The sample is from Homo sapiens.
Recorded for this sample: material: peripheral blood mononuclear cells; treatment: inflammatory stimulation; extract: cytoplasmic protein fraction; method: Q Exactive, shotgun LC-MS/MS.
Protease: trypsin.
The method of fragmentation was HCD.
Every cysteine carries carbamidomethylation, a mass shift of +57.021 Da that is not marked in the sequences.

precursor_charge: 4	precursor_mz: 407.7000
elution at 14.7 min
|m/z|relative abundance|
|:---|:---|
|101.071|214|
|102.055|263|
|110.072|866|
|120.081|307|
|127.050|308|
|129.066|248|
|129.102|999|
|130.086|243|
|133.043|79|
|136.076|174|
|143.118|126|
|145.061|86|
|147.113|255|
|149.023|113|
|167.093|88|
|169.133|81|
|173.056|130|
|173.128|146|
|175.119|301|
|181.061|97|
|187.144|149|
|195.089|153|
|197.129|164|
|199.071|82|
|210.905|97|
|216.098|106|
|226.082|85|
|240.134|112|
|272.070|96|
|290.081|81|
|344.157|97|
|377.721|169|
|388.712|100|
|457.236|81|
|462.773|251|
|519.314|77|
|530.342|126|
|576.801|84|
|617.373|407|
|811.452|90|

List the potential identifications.
GDECELLGHSKNIR, 90%

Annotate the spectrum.
imm. H 110.072
y(5) 617.373
y(1) 175.119
imm. E 102.055
y(8)++ 462.773
y(6)++ 377.721
b(2) 173.056
y(4) 530.342
y(7) 811.452
a(2) 145.061
imm. C(cam) 133.043
y(9)++ 519.314

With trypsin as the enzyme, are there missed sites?
Number missed: 1, directly after K11.